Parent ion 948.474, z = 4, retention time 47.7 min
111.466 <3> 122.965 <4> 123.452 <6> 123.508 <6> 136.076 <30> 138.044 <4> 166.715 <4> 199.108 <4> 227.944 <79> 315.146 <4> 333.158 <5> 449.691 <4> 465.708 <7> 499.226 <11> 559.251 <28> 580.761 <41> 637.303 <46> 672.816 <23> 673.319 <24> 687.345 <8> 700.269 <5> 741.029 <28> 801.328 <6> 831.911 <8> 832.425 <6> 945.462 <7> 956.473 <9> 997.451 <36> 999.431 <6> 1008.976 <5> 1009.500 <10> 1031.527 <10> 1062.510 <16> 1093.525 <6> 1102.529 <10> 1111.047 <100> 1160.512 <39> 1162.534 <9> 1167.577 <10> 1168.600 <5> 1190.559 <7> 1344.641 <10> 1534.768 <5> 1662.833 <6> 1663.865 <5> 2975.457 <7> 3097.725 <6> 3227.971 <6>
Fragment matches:
y2 +QW	333.16
y4 +PE	559.25
y5 +K	687.35
y8 +SEK	1031.53
y17 2+	956.47
y19 2+ +PD	1062.51
y20 2+ +P	1111.05
y20 3+	741.03
y21 2+ +L	1167.58
b7	700.27
b8 +T	801.33
b10 +PV	997.45
b11 +Y	1160.51
b13 +LA	1344.64
y2-H2O	315.15
y20-NH3 2+	1102.53
int. TP	199.11
imm. Y	136.08
Peptide candidates:
1. SPEEGAETPVYLALLPPDSGGPHGQFISEKKPEQW [85%]
Elemental formula: C172H256N42O55 | Theoretical neutral mass: 3789.8526 Da | Share of listed intensity explained: 49% | Bond coverage: 13 of 34 | From protein: Carbonyl reductase (NADPH) (LOC101707305, A0AAX6P322) | Taxon: Heterocephalus glaber | Precursor neutral mass: 3789.867 Da | Order taken from the database: S1-E7, P9-V10, L12-A13, P17-D18, S19-I27, S28-K30, P32-E33, Q34-W35

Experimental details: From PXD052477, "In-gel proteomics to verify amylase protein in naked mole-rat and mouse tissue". Organisms in this study: Mus musculus and Heterocephalus glaber. Sample details: extract: in-gel tryptic digest. Digestion protease: trypsin. Instrument: Orbitrap Exploris 480, HCD.